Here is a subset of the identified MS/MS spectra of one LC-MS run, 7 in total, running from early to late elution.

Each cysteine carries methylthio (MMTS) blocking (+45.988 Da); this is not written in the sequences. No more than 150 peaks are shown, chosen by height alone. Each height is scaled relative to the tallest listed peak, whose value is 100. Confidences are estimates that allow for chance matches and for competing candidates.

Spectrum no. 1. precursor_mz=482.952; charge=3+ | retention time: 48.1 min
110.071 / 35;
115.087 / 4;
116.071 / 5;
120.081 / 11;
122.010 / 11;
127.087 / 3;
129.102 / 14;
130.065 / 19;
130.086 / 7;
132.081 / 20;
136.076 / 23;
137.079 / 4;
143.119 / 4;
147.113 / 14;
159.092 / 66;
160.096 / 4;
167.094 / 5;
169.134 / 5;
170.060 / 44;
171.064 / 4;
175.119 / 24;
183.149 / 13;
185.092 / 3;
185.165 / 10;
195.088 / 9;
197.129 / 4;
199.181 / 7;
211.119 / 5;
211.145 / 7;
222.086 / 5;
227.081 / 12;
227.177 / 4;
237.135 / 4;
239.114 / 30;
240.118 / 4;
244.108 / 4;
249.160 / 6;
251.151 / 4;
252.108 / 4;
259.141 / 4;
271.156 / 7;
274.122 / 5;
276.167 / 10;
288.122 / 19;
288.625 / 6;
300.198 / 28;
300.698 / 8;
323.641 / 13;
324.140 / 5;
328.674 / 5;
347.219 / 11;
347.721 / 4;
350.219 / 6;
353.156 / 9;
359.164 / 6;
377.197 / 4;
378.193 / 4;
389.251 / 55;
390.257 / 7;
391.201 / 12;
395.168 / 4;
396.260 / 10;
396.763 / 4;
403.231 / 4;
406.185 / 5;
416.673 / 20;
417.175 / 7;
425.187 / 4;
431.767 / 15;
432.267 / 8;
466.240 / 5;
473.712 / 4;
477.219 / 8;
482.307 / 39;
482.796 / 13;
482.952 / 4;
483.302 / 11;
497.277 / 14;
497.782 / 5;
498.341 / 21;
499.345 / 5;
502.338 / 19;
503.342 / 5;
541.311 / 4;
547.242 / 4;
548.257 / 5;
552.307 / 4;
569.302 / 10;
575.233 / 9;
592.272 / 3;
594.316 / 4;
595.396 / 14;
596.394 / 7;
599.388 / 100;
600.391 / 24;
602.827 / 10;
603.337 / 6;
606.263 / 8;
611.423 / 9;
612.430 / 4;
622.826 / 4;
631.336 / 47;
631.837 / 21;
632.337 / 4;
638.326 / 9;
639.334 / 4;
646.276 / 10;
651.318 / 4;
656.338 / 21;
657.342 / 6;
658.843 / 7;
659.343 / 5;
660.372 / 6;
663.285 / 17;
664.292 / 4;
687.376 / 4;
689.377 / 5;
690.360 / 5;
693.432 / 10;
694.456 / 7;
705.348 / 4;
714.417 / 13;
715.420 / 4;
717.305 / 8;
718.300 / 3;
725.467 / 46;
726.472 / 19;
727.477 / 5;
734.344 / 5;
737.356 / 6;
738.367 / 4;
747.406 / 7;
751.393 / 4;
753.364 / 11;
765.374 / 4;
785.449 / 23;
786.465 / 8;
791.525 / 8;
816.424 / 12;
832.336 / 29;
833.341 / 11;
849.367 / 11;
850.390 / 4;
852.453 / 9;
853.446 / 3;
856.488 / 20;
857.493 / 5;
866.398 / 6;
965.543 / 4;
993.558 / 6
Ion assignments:
110.071: immonium H
656.338: b6
595.396: y5
147.113: y1
129.102: y1-18
569.302: b5
396.260: y7(2+)
638.326: b6-18
852.453: b8
791.525: y7
130.086: y1-17
596.394: y5 M+1
694.456: y6
657.342: b6 M+1
359.164: b3
328.674: b6(2+)
541.311: a5
396.763: y7(2+) M+1
377.197: b7(2+)
639.334: b6-18 M+1
482.952: precursor(3+)
965.543: b9
Rank 1: DSRPLSPVLHVVK
Confidence: good
Other possibilities: n/a
Formula: C65H111N19O18; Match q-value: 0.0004; Protein match: SEC24 homolog B, COPII coat complex component (Sec24b, A0ABK0LR69); Observed mass: 1445.834 Da

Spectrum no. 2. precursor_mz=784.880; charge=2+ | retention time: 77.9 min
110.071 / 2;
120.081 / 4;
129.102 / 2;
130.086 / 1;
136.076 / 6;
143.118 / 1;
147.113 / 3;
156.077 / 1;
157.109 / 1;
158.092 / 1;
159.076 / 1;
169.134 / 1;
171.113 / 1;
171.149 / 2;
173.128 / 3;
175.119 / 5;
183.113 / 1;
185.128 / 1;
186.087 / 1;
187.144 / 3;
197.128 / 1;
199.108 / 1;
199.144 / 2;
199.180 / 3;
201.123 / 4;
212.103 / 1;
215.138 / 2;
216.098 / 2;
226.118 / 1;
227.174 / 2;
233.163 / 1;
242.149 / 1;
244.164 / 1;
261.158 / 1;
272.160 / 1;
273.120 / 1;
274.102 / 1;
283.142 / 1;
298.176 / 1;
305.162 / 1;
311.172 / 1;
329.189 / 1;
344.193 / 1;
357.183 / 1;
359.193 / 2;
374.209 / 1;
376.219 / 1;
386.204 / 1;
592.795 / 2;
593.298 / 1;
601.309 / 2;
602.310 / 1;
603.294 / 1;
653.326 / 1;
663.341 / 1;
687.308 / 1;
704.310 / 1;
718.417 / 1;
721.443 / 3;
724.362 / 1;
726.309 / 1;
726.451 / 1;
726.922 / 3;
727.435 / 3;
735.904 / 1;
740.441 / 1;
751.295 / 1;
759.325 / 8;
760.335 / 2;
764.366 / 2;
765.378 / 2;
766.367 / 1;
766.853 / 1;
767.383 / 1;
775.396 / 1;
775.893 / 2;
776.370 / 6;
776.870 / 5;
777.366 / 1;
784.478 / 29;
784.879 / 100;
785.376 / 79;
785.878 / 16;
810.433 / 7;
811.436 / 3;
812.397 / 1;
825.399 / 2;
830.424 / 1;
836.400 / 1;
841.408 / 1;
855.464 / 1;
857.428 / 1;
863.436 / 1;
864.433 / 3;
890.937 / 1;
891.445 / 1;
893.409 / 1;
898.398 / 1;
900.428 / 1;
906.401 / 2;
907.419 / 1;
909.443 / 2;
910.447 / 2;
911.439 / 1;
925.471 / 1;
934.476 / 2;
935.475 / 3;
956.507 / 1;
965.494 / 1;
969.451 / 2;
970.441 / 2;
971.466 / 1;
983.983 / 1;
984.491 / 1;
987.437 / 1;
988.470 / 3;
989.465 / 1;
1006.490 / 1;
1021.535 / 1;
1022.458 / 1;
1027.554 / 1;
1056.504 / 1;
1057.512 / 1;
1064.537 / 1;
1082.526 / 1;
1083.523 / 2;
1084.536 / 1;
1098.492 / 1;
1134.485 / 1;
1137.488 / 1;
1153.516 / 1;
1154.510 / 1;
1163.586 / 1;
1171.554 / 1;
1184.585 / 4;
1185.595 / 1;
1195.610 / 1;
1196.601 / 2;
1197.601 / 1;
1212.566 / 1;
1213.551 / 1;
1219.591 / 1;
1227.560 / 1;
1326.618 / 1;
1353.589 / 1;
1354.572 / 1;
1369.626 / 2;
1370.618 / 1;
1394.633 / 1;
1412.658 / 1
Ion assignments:
784.879: precursor(2+)
785.376: precursor(2+) M+1
785.878: precursor(2+) M+2
759.325: b7
810.433: y6
776.370: precursor-17(2+)
776.870: precursor-17(2+) M+1
175.119: y1
120.081: immonium F
811.436: y6 M+1
760.335: b7 M+1
906.401: b8
1212.566: y10
357.183: b3
1412.658: y12
925.471: y7
158.092: y1-17
1134.485: b10
777.366: precursor-17(2+) M+2
329.189: a3
1394.633: b12
157.109: y1-18
305.162: y2-17
Rank 1: RAESAEDFPMLFR
Confidence: firm
Other possibilities: n/a
Formula: C69H105N19O21S; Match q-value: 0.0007; Observed mass: 1567.745 Da

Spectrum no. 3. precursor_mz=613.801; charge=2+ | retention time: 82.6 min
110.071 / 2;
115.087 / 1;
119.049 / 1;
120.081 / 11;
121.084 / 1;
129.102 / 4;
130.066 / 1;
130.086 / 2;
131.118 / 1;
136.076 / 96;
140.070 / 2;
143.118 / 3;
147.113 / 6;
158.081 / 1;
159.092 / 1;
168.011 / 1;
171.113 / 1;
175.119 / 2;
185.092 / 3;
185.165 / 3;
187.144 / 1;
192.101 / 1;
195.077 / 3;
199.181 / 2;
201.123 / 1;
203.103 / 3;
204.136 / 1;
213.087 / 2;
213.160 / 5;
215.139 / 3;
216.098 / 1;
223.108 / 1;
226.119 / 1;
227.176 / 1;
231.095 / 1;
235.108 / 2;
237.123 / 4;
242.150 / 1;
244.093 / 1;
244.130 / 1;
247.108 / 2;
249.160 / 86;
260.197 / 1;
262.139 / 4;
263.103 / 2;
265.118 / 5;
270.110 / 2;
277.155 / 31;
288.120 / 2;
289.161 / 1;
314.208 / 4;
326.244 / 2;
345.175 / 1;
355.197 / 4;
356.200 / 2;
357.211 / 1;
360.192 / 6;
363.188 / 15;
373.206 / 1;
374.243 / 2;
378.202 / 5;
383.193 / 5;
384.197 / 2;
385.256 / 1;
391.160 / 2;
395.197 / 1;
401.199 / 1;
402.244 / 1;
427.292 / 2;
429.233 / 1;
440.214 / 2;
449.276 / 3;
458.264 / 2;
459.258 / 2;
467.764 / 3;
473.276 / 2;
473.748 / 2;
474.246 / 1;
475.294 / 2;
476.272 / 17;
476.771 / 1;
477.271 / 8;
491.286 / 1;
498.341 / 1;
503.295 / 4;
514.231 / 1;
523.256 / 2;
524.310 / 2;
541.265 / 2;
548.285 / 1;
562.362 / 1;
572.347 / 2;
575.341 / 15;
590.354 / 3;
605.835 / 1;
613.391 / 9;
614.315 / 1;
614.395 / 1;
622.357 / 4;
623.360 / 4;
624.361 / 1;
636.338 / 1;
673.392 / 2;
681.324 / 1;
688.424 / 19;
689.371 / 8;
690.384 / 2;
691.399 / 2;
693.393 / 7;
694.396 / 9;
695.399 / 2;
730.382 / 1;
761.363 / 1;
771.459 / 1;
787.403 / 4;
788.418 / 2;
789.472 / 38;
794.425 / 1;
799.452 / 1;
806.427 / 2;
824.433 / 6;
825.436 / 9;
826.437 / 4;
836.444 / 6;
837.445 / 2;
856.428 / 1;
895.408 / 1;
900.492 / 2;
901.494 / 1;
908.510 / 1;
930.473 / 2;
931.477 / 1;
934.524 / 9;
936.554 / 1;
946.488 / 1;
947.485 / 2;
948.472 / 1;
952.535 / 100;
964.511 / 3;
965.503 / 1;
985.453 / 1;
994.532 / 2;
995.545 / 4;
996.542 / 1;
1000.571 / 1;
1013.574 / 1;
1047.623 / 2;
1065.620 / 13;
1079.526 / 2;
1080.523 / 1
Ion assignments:
120.081: immonium F
689.371: y5
836.444: y6
503.295: y4
964.511: y7
391.160: b3
175.119: y1
837.445: y6 M+1
235.108: a2
947.485: y7-17
263.103: b2
473.748: y7-18(2+)
1079.526: y8
474.246: y7-18(2+) M+1
289.161: y2
1080.523: y8 M+1
159.092: immonium W
121.084: immonium F M+1
402.244: y3
946.488: y7-18
Rank 1: FDQFWTINR
Confidence: good
Other possibilities: n/a
Formula: C58H79N15O15; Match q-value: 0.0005; Protein match: Autophagy protein 5 (Atg5, Q3MQ06); Observed mass: 1225.587 Da
Probably co-isolated: ETGLMAFTNLK, 2+, precursor 612.82. Ions: y1 147.113, y2 260.197, b3 288.120, b4 401.199, y5 622.357, y6 693.393, y7 824.433, y9 994.532

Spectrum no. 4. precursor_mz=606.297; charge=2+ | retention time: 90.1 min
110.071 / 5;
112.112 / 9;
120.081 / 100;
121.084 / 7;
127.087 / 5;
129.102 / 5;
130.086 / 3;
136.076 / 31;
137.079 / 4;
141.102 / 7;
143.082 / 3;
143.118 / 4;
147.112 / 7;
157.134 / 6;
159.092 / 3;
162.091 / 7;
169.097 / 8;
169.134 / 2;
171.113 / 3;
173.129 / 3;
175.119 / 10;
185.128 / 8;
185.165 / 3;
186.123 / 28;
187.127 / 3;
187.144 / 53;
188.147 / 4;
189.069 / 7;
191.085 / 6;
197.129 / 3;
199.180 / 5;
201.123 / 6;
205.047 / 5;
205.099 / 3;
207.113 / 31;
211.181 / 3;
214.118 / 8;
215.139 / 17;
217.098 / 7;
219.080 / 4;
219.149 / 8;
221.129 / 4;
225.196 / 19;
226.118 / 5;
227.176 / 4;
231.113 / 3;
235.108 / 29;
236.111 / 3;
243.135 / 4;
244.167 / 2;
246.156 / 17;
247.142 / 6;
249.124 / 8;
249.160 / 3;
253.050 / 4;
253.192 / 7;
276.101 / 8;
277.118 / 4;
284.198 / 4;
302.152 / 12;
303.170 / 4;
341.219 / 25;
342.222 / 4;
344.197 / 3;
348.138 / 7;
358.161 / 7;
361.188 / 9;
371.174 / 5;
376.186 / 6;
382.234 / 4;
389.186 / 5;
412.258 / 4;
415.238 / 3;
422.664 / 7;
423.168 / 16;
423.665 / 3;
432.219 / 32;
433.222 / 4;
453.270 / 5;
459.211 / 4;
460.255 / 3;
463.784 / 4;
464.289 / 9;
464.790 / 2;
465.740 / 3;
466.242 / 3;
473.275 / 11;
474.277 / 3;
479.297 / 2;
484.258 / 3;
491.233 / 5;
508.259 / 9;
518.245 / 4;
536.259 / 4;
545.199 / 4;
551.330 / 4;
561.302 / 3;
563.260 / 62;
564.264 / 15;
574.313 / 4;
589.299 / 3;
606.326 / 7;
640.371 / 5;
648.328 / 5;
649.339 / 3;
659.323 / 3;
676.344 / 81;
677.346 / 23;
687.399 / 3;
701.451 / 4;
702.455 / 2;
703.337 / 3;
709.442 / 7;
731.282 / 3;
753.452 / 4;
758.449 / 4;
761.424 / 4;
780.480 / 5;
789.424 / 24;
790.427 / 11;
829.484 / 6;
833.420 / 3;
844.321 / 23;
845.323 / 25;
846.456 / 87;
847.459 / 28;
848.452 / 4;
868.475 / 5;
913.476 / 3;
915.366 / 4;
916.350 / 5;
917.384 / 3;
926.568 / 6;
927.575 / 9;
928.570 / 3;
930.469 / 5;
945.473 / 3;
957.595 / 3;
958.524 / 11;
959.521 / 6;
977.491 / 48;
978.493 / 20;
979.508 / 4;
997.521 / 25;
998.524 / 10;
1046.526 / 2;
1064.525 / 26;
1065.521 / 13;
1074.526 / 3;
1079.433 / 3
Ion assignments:
120.081: immonium F
846.456: y8
676.344: y6
563.260: y5
977.491: y9
432.219: y4
207.113: a2
235.108: b2
847.459: y8 M+1
1064.525: y10
789.424: y7
677.346: y6 M+1
978.493: y9 M+1
246.156: y2
423.168: b4
564.264: y5 M+1
1065.521: y10 M+1
302.152: int MGL
790.427: y7 M+1
175.119: y1
508.259: a5
276.101: int SMG
348.138: b3-18
217.098: b2-18
189.069: int MG
121.084: immonium F M+1
191.085: int SM-28
389.186: int SMGL
199.180: int LL-28
433.222: y4 M+1
219.080: int SM
536.259: b5
143.118: int GL-28
284.198: int GLL
227.176: int LL
518.245: b5-18
171.113: int GL
415.238: int MGLL
236.111: b2 M+1
659.323: y6-17
649.339: b6
Rank 1: FSMGLLMGEAR
Confidence: firm
Other possibilities: n/a
Formula: C52H86N14O15S2; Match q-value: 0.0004; Protein match: Glutamine--tRNA ligase (Qars1, Q66H61); Observed mass: 1210.579 Da

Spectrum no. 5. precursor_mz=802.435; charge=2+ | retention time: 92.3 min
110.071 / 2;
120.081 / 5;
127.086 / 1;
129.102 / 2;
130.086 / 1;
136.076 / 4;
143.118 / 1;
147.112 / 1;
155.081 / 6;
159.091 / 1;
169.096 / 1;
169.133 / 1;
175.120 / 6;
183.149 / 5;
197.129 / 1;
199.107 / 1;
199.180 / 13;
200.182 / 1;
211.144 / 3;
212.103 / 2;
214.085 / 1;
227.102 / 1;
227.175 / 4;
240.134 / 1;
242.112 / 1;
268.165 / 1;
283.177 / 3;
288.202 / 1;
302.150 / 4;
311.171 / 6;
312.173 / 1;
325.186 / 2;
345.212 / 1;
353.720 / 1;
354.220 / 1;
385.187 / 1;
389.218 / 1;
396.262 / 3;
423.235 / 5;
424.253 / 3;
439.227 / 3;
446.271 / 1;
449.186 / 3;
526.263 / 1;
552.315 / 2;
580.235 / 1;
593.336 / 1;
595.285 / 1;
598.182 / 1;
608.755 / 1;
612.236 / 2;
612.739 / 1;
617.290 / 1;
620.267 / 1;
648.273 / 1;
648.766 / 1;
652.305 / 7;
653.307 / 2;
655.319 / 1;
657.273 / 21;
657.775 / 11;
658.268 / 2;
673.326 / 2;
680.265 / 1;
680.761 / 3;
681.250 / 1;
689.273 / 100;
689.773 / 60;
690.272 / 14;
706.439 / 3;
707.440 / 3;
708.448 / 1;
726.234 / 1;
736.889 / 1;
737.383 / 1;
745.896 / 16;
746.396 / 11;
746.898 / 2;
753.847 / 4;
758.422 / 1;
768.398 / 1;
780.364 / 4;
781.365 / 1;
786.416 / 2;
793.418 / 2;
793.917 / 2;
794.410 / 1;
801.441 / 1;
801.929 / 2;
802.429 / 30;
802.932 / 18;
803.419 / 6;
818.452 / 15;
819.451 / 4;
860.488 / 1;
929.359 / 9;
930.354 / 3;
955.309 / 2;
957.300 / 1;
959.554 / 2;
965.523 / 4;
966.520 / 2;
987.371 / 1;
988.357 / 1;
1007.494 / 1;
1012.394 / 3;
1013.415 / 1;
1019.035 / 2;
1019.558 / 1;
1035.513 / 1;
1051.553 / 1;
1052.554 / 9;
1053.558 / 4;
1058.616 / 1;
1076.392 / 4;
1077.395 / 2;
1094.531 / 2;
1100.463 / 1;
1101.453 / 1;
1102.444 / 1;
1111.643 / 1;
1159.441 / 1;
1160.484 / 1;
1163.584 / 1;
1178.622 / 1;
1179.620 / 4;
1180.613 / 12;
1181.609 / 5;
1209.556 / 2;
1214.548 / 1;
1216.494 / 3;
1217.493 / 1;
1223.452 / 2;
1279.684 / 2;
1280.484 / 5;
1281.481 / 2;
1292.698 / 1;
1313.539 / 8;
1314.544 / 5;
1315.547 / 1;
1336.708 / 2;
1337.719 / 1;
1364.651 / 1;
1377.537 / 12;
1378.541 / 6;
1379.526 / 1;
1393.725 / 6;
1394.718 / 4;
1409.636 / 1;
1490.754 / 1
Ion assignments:
802.429: precursor(2+)
802.932: precursor(2+) M+1
745.896: y14(2+)
818.452: y7
1180.613: y10
746.396: y14(2+) M+1
1052.554: y9
1393.725: y13
175.120: y1
311.171: int PGGV
1181.609: y10 M+1
183.149: a2
120.081: immonium F
819.451: y7 M+1
965.523: y8
1053.558: y9 M+1
1394.718: y13 M+1
396.262: a5
424.253: b5
211.144: b2
212.103: int PGG
786.416: b8
966.520: y8 M+1
552.315: b6
1336.708: y12
325.186: b4
1279.684: y11
746.898: y14(2+) M+2
1163.584: y10-17
268.165: b3
737.383: y14-17(2+)
736.889: y14-18(2+)
758.422: a8
1337.719: y12 M+1
446.271: y4
768.398: b8-18
593.336: y5
312.173: int PGGV M+1
526.263: int PGGVQS
288.202: y2
Rank 1: LPGGVQSFPQFSALR
Confidence: firm
Other possibilities: n/a
Formula: C74H114N20O20; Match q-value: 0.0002; Protein match: E3 ubiquitin-protein ligase HUWE1 (Huwe1, P51593); Observed mass: 1602.855 Da
Probably co-isolated: IIPGFM[+15.9949]CQGGDFTR, 2+, precursor 802.36. Ions: b2 227.175, y3 423.235, y5 595.285, y6 652.305, y7 780.364, y8 929.359, y9 1076.392, y11 1280.484, y12 1377.537

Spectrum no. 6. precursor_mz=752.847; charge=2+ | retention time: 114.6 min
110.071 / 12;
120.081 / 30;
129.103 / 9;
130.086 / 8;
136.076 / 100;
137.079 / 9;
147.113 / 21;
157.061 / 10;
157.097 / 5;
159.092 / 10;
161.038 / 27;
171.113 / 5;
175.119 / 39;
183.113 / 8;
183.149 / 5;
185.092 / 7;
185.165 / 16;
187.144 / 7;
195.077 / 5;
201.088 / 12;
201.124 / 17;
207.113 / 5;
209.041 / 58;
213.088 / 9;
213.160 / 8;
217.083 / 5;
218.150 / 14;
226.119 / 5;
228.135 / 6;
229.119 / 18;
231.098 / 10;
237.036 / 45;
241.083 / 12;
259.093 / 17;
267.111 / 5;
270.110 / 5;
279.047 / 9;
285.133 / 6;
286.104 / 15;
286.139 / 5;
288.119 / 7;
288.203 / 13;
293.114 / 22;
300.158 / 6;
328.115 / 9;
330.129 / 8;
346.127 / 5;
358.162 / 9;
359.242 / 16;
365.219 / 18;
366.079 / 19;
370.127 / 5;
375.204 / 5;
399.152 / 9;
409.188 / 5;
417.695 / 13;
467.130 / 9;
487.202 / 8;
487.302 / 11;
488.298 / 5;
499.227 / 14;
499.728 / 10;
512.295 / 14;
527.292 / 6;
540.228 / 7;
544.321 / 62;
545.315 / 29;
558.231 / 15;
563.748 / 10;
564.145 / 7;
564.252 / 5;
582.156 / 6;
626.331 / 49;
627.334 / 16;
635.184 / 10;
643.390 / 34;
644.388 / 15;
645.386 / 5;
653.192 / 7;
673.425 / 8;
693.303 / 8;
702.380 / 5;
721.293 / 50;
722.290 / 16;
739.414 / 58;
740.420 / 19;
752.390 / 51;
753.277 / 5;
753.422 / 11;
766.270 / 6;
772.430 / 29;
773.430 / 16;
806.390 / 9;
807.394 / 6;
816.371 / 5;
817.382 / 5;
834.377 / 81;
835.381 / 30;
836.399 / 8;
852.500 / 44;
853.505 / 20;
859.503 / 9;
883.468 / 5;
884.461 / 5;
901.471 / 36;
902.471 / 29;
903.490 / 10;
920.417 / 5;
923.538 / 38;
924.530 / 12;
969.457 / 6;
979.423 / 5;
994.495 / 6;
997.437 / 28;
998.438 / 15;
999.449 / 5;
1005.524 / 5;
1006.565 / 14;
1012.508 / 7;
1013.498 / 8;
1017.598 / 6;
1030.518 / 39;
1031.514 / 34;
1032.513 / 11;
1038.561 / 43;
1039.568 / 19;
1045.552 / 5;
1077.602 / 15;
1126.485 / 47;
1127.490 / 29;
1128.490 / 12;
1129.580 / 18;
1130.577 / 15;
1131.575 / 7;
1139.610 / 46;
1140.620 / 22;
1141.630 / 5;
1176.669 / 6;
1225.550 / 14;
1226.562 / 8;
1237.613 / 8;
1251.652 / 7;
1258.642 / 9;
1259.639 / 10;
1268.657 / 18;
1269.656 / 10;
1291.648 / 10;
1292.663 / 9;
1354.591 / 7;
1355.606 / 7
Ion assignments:
209.041: a2
739.414: y6
626.331: y5
1139.610: y10
237.036: b2
852.500: y7
1038.561: y9
923.538: y8
120.081: immonium F
1140.620: y10 M+1
147.113: y1
853.505: y7 M+1
740.420: y6 M+1
1039.568: y9 M+1
366.079: b3
1268.657: y11
365.219: y3
201.124: y2-17
627.334: y5 M+1
512.295: y4
218.150: y2
635.184: b6-18
1269.656: y11 M+1
129.103: y1-18
328.115: int ETD-18
467.130: b4
130.086: y1-17
653.192: b6
288.119: int TDA
564.145: b5-18
582.156: b5
300.158: int DAL
766.270: b7
409.188: int NFF
375.204: int INF
346.127: int ETD
1141.630: y10 M+2
270.110: int TDA-18
Rank 1: SCETDALINFFAK
Confidence: firm
Other possibilities: n/a
Formula: C66H101N15O21S2; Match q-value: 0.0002; Observed mass: 1503.679 Da

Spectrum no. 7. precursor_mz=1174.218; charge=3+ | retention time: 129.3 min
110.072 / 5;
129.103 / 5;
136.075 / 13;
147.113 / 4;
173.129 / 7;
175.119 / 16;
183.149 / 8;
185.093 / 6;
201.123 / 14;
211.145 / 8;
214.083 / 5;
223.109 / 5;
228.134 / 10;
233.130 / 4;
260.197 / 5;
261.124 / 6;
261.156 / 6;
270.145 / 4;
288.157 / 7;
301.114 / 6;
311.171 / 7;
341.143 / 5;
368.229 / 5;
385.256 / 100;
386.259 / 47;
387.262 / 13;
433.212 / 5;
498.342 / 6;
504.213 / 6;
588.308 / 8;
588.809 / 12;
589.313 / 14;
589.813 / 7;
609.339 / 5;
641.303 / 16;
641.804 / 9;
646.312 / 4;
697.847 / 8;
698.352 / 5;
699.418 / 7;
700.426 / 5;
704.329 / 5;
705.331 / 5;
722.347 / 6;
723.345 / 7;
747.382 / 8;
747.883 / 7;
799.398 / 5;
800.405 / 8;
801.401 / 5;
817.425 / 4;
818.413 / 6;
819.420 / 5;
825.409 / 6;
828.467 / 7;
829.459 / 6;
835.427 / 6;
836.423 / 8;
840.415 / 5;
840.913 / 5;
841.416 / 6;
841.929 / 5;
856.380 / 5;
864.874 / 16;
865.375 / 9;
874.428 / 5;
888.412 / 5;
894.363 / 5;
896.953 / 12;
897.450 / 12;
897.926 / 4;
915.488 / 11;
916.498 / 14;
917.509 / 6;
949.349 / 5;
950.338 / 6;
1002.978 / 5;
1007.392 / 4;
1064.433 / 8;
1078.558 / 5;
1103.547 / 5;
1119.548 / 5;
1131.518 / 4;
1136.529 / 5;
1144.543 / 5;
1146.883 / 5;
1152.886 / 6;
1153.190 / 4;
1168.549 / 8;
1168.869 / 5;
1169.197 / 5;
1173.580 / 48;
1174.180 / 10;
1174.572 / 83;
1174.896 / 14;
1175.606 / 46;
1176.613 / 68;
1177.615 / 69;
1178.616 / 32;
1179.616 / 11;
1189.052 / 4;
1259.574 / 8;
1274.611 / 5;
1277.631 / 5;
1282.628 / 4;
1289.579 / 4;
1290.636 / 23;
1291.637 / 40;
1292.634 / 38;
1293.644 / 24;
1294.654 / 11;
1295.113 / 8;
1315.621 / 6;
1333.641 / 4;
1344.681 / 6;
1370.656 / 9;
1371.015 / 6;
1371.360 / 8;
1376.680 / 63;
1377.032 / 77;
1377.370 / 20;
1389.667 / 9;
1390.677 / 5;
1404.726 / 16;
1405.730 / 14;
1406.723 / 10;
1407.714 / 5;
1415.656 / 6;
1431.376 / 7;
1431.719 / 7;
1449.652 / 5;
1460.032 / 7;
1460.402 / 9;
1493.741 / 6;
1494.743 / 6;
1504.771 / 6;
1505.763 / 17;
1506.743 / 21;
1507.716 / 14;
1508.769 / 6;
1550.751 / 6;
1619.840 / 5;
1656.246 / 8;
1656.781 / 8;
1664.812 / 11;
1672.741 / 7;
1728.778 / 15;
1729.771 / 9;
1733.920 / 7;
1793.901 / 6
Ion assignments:
1376.680: b12-18
641.303: b11(2+)
864.874: y14(2+)
1728.778: y14
136.075: immonium Y
897.450: b16(2+) M+1
896.953: b16(2+)
1664.812: b15
865.375: y14(2+) M+1
1729.771: y14 M+1
641.804: b11(2+) M+1
747.382: b13(2+)
211.145: b2
697.847: b12(2+)
183.149: a2
1259.574: y10
747.883: b13(2+) M+1
1550.751: b14
1493.741: b13
1494.743: b13 M+1
825.409: y6
1415.656: y24-17(2+)
110.072: immonium H
129.103: y1-18
888.412: b16-17(2+)
1144.543: b10
260.197: y2
698.352: b12(2+) M+1
1002.978: b18(2+)
609.339: y4
1131.518: b20(2+)
1189.052: y20(2+)
147.113: y1
Rank 1: LPSCNLEIIDHIVGNQPDQEM[+15.9949]ESASEWYLK
Confidence: good
Other possibilities: n/a
Formula: C152H234N38O52S3; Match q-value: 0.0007; Protein match: 4-hydroxyphenylpyruvate dioxygenase (Hpd, P32755); Observed mass: 3519.632 Da

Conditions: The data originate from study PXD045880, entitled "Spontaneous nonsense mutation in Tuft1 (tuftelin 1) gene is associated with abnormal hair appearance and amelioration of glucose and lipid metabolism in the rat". Species of origin: Rattus norvegicus. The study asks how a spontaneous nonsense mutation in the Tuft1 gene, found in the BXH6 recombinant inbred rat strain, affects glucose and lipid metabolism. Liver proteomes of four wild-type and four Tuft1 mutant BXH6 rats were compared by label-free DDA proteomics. Sample details: strain: BXH6 recombinant inbred; material: liver; genotype: Tuft1 nonsense mutant. enzyme=trypsin. Instrument: Orbitrap Exploris 480; fragmentation: HCD.